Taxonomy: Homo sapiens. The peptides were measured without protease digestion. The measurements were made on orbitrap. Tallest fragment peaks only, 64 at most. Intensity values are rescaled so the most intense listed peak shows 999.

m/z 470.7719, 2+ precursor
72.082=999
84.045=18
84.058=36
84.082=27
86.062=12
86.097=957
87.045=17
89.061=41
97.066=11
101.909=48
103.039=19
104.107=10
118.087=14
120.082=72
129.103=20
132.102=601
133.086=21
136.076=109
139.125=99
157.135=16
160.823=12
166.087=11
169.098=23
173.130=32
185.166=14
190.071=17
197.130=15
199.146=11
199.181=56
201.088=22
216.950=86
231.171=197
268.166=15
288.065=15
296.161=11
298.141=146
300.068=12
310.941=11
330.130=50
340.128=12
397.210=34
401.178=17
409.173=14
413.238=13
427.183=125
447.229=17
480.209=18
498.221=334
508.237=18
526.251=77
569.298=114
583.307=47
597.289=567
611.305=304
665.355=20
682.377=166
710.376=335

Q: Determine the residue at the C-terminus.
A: Leucine or isoleucine (L/I).

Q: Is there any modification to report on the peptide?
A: No, nothing to report.

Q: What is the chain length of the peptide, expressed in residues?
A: 9 residues long.

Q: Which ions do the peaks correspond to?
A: y1 +L at 132.10 | y2 +V at 231.17 | b2 +VP at 197.13 | b3 +A at 268.17 | b4 +E at 397.21 | b5 +E at 526.25 | b6 +A at 597.29 | b7 +I at 710.38 | b5-H2O at 508.24 | a6 at 569.30 | a7 at 682.38 | internal PA at 169.10 | internal AE at 201.09 | internal PAE at 298.14 | internal AEE at 330.13 | internal EAIV at 413.24 | internal PAEE at 427.18 | internal PAEEA at 498.22 | internal PAEEAI at 611.31 | immonium V at 72.08 | immonium E-H2O at 84.05 | immonium L/I at 86.10

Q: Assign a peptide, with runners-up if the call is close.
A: VPAEEAIVL
Match confidence: 0.99

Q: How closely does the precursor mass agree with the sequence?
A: The theoretical value, m/z 470.7711, yields a relative error of +1.6 ppm.

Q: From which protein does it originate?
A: FRAS1-related extracellular matrix protein 2 (FREM2, Q5SZK8), residues 66 to 74.

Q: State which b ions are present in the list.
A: b2, b3, b4, b5, b6 and b7.

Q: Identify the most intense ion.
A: The ion immonium V gives the peak at m/z 72.082; it corresponds to the immonium ion of valine.